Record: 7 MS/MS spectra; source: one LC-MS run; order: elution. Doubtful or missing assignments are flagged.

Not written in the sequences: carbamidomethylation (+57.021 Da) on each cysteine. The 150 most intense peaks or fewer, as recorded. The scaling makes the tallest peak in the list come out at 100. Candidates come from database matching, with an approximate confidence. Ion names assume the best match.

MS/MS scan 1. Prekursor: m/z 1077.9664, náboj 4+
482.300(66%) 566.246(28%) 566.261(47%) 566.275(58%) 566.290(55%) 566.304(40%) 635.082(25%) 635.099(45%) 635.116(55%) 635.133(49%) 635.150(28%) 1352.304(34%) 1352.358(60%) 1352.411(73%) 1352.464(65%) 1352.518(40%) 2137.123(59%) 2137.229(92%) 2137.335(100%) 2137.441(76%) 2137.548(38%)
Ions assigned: no assignments
Candidate peptides: unidentified
Neutral mass: 4307.836 Da

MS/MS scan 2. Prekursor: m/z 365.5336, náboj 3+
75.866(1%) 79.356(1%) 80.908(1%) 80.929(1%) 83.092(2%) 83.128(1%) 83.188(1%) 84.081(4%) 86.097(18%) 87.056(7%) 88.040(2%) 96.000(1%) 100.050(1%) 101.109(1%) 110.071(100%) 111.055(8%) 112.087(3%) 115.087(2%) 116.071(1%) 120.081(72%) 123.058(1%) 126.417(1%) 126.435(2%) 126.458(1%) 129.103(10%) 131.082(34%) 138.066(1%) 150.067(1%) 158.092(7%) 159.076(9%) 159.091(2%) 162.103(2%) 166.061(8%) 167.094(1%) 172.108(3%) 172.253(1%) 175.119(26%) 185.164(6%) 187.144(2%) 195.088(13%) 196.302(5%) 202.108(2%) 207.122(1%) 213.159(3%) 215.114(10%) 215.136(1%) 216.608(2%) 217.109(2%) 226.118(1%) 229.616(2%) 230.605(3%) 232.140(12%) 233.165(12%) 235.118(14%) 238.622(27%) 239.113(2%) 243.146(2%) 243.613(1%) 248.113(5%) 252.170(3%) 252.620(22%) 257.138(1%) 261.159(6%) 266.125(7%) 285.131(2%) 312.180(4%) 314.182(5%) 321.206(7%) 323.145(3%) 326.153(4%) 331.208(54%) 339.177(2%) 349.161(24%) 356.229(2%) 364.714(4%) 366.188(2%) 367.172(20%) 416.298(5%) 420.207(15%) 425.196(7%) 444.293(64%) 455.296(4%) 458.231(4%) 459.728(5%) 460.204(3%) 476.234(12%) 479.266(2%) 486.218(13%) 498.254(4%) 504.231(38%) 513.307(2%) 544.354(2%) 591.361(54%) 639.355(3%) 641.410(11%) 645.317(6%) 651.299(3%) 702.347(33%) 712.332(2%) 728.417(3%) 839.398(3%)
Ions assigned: no assignments
Candidate peptides: no reliable match
Neutral mass: 1093.579 Da
Part of the spectrum fits: NKLVPQLRK, 3+, precursor 365.90. Ions: 243.146 is b2 | 356.229 is b3 | 416.298 is y3 | 455.296 is b4 | 544.354 is y4 | 641.410 is y5

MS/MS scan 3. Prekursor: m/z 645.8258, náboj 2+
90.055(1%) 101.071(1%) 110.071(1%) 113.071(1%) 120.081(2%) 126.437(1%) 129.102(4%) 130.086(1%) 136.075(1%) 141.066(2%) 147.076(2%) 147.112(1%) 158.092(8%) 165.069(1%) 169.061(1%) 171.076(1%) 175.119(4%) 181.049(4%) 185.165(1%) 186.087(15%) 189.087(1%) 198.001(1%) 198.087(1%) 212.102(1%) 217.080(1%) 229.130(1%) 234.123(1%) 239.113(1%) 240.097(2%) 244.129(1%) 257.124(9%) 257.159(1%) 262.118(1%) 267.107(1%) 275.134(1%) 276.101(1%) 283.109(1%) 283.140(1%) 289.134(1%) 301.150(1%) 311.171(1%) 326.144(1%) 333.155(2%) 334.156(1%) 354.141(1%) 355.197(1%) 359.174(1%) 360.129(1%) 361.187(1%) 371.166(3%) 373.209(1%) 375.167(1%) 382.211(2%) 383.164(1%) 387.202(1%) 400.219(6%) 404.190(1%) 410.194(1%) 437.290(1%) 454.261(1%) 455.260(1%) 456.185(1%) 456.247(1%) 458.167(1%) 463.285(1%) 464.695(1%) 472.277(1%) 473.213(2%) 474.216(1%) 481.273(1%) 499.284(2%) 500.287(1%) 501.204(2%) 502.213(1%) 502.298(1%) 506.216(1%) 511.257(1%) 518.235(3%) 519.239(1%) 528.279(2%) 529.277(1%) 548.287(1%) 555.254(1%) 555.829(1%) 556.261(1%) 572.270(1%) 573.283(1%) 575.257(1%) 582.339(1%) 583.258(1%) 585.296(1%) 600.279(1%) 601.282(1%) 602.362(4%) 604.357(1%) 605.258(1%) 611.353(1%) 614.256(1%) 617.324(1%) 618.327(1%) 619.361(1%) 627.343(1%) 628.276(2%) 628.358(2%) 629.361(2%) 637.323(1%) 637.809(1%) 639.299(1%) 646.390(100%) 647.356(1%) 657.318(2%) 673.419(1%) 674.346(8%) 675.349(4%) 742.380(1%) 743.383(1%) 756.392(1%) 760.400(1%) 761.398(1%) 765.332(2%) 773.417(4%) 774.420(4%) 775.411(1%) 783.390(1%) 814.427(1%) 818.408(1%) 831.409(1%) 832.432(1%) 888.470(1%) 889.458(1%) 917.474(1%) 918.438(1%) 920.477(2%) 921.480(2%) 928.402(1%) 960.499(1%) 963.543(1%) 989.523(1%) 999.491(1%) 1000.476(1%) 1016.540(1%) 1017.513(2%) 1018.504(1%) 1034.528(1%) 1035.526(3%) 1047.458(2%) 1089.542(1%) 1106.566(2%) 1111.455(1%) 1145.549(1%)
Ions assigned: no assignments
Candidate peptides: no reliable match
Neutral mass: 1289.637 Da

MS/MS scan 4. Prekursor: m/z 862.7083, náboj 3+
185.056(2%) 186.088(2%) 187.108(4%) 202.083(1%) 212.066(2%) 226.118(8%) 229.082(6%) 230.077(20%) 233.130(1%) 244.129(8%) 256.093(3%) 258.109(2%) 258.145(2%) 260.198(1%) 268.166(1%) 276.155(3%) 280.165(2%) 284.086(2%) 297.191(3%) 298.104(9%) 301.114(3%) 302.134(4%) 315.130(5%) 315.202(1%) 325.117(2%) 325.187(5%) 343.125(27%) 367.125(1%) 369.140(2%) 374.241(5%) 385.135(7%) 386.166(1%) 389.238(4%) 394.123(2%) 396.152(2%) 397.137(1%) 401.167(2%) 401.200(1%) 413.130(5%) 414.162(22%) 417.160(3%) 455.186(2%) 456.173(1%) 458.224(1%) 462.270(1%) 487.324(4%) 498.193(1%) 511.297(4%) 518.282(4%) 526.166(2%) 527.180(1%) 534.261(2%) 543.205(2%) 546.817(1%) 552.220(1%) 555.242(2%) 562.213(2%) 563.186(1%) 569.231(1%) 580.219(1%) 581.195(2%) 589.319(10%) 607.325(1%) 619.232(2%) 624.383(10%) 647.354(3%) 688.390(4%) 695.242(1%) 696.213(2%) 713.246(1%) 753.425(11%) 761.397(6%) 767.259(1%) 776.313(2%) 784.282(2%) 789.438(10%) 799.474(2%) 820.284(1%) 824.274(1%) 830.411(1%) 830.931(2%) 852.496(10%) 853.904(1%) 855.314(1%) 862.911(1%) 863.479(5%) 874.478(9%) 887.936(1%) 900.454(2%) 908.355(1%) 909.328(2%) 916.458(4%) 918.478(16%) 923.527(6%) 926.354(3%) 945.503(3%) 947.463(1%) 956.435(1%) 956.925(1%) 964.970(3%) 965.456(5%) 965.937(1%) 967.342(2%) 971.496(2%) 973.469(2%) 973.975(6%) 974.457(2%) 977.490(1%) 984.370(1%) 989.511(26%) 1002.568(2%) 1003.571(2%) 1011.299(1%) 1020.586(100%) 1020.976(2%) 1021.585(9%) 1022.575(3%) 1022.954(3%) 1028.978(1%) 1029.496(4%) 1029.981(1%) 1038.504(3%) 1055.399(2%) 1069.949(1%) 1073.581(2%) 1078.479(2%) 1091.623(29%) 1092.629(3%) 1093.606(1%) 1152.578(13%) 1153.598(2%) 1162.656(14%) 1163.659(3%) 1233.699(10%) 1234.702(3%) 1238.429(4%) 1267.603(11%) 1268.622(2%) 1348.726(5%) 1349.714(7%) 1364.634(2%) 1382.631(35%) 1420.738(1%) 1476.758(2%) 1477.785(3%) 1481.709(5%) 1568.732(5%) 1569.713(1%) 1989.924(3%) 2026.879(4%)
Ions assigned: no assignments
Candidate peptides: no confident match
Neutral mass: 2585.103 Da

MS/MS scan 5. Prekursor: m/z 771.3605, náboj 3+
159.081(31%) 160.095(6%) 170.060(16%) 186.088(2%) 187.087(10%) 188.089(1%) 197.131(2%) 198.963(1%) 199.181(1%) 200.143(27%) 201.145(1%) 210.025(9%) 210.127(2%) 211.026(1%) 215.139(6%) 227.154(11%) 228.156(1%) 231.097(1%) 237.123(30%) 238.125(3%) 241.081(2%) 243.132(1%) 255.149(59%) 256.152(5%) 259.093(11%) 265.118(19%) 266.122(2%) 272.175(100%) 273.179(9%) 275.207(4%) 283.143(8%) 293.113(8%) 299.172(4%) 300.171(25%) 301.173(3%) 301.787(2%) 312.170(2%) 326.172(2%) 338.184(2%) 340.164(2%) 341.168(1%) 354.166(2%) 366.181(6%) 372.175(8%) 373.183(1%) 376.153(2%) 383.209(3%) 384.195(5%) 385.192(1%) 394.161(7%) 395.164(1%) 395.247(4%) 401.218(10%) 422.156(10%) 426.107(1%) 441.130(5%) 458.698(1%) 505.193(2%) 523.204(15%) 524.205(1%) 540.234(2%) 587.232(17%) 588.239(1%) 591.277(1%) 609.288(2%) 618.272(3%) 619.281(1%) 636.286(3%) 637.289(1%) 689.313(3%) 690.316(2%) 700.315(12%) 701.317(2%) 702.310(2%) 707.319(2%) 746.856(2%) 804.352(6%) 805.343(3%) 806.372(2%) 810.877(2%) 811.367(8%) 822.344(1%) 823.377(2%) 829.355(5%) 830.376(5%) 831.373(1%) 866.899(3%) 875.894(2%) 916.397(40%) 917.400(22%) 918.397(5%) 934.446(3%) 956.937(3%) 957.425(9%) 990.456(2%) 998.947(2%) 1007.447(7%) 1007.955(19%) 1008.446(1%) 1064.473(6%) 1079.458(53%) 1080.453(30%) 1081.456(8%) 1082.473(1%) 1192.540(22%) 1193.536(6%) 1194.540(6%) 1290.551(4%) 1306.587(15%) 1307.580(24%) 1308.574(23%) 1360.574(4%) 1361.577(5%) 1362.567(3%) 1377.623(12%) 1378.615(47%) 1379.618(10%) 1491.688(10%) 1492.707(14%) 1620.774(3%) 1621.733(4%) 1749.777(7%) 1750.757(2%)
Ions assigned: no assignments
Candidate peptides: not identified
Neutral mass: 2311.060 Da

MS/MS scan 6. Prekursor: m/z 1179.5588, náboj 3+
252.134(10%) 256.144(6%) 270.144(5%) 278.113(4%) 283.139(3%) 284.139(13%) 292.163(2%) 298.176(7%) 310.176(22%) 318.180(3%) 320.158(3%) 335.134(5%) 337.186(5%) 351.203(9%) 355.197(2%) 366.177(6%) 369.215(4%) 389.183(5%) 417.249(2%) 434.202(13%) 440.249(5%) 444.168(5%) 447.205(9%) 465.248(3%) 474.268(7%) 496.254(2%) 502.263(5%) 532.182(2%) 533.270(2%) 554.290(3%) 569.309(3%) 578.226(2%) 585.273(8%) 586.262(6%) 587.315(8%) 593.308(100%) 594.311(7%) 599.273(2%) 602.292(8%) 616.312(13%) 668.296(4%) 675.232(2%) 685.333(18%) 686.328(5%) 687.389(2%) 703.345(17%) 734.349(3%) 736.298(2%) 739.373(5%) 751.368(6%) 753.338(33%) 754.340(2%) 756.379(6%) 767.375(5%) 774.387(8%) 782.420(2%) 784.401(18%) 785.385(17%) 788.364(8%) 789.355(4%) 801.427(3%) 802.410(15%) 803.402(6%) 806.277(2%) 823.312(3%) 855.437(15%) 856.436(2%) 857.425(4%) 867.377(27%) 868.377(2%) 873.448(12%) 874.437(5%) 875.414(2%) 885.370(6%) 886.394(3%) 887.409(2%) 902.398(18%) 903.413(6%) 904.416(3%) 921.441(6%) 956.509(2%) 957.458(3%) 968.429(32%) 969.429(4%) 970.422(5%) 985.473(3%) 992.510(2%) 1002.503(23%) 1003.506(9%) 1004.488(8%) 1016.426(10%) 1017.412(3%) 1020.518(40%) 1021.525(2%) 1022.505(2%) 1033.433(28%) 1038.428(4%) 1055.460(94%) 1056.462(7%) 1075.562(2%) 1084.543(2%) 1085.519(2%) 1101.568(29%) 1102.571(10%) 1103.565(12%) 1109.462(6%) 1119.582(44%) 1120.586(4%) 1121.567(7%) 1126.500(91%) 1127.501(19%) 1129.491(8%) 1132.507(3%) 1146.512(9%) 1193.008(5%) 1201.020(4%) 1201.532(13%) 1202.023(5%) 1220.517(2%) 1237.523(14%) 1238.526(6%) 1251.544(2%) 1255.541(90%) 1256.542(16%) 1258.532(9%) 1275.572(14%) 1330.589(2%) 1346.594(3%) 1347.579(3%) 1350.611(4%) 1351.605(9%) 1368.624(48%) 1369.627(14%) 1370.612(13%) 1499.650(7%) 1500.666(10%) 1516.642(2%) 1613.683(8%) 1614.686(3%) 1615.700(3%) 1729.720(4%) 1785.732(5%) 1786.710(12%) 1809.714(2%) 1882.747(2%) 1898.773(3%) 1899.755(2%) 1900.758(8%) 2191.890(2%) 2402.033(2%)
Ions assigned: no assignments
Candidate peptides: unidentified
Neutral mass: 3535.655 Da
Part of the spectrum fits: VGYNPATVAFVPISGFNGDNM[Oxidation]LEASTNCPWYK, 3+, precursor 1179.22. Ions: 310.176 is y2 | 320.158 is b3 | 434.202 is b4 | 496.254 is y3 | 593.308 is y4 | 602.292 is b6 | 703.345 is b7 | 753.338 is y5 | 802.410 is b8 | 867.377 is y6 | 873.448 is b9 | 968.429 is y7 | 1020.518 is b10 | 1055.460 is y8 | 1119.582 is b11 | 1126.500 is y9 | 1255.541 is y10 | 1368.624 is y11

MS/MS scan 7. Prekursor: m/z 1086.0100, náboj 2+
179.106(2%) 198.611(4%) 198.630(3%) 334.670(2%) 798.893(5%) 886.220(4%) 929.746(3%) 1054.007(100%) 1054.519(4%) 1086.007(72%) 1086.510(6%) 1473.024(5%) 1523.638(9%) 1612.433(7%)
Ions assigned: no assignments
Candidate peptides: no reliable match
Neutral mass: 2170.005 Da

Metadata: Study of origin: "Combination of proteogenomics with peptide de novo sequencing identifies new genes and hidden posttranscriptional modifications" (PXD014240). The sample comes from Sordaria macrospora. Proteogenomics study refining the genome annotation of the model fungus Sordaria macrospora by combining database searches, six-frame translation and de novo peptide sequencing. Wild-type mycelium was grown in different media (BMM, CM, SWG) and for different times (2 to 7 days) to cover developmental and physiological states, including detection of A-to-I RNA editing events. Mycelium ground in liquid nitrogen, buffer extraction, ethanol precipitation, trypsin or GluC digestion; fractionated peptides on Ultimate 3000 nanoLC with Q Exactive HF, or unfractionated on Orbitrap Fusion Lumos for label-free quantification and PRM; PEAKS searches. Sample details: strain: R19027 (wild type); genotype: wild type; genome: PRJNA391581; material: mycelium; time: 7 days; medium: BMM liquid medium; method: trypsin digestion, pH 8. The peptides come from proteins digested with trypsin.